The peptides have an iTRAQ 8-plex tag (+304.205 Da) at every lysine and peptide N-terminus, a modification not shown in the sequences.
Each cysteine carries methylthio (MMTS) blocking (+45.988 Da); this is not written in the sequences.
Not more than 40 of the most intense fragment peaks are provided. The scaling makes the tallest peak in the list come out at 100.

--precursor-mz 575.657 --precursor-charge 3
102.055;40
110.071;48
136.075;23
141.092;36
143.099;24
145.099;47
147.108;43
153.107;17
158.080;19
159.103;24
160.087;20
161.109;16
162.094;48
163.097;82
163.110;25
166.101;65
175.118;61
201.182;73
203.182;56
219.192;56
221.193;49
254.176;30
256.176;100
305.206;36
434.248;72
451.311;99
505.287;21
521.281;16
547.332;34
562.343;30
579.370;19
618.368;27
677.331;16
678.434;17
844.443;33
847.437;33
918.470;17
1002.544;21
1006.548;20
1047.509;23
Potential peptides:
1) ELANDAEVQK (prob. 0.99)
Explained intensity: 29% | Bond coverage: 8 of 9 | Organism: Trichinella pseudospiralis | Order taken from the database: N4-D5
Labelled peaks:
102.055;40 (immonium E)
110.071;48 (n/a)
136.075;23 (n/a)
141.092;36 (n/a)
143.099;24 (n/a)
145.099;47 (n/a)
147.108;43 (n/a)
153.107;17 (n/a)
158.080;19 (n/a)
159.103;24 (n/a)
160.087;20 (n/a)
161.109;16 (n/a)
162.094;48 (n/a)
163.097;82 (n/a)
163.110;25 (n/a)
166.101;65 (n/a)
175.118;61 (n/a)
201.182;73 (n/a)
203.182;56 (n/a)
219.192;56 (n/a)
221.193;49 (n/a)
254.176;30 (n/a)
256.176;100 (n/a)
305.206;36 (cleaved tag)
434.248;72 (b1)
451.311;99 (y1)
505.287;21 (n/a)
521.281;16 (n/a)
547.332;34 (b2)
562.343;30 (y2-NH3)
579.370;19 (y2)
618.368;27 (b3)
677.331;16 (n/a)
678.434;17 (y3)
844.443;33 (n/a)
847.437;33 (b5)
918.470;17 (b6)
1002.544;21 (n/a)
1006.548;20 (n/a)
1047.509;23 (b7)

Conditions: Species of origin: Trichinella pseudospiralis. The digestion used trypsin. MS instrument: Q Exactive.